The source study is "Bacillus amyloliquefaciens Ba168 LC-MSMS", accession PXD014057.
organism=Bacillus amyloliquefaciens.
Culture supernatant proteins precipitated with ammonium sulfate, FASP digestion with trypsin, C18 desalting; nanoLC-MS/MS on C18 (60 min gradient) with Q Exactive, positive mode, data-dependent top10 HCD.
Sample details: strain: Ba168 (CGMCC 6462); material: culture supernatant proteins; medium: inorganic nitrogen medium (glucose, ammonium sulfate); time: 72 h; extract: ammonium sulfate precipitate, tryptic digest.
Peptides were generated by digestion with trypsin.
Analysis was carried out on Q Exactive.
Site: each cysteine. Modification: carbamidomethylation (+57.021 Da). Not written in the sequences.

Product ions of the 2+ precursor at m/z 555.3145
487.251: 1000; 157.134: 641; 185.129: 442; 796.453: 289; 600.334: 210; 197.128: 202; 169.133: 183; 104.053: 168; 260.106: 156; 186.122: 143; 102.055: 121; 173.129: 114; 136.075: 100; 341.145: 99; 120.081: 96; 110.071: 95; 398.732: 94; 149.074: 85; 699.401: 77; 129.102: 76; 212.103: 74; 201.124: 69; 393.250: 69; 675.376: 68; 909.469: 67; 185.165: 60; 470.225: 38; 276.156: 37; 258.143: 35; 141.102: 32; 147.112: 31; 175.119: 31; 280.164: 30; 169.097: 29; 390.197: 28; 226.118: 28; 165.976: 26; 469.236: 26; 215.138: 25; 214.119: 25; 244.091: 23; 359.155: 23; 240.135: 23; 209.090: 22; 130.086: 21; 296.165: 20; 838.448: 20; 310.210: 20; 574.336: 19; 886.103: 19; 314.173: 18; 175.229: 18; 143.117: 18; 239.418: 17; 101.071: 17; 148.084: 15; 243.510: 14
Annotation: 147.112 [y1+], 276.156 [y2+], 390.197 [y3+], 487.251 [y4+], 600.334 [y5+], 699.401 [y6+], 796.453 [y7+], 398.732 [y7++], 185.129 [b2+], 314.173 [b3+], 129.102 [y1-H2O+], 130.086 [y1-NH3+], 258.143 [y2-H2O+], 469.236 [y4-H2O+], 470.225 [y4-NH3+], 157.134 [a2+], 169.133 [int PV-CO], 197.128 [int PV], 212.103 [int PN], 244.091 [int NE], 310.210 [int PVI], 341.145 [int PNE], 102.055 [Imm-E]
Proposed sequence: ALEPVIPNEK (99%)
Molecular formula: C50H84N12O16
Share of listed intensity explained: 68%
Protein: Polyribonucleotide nucleotidyltransferase (pnp, A0AAP7N8K8)
Protein positions: 411-420
Order not fixed by the main ion series: A1-L2